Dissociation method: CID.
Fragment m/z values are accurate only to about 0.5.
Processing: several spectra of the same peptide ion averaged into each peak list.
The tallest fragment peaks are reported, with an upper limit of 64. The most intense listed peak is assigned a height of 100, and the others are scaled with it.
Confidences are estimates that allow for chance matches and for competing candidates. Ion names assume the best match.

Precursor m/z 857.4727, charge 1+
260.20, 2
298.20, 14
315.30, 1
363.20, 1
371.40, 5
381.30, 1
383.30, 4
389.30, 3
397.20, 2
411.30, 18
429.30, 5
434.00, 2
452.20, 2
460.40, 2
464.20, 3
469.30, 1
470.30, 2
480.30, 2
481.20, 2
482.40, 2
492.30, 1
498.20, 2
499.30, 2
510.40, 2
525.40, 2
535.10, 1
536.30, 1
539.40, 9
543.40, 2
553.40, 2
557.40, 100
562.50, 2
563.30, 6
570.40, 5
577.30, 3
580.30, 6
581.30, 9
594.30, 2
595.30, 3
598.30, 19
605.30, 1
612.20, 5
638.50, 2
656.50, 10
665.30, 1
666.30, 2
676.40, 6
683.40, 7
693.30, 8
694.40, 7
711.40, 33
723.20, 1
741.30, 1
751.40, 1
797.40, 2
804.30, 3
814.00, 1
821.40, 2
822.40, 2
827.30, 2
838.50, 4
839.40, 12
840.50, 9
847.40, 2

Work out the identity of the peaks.
557.40 (y5) | 711.40 (b7) | 598.30 (b6) | 839.40 (precursor-H2O) | 656.50 (y6) | 539.40 (y5-H2O)

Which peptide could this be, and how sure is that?
SNVPAELK, confident

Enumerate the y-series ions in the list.
y5 and y6.

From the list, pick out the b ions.
b6 and b7.

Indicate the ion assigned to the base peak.
m/z 557.40 corresponds to y5, i.e. the last 5 residues (PAELK), charge 1+.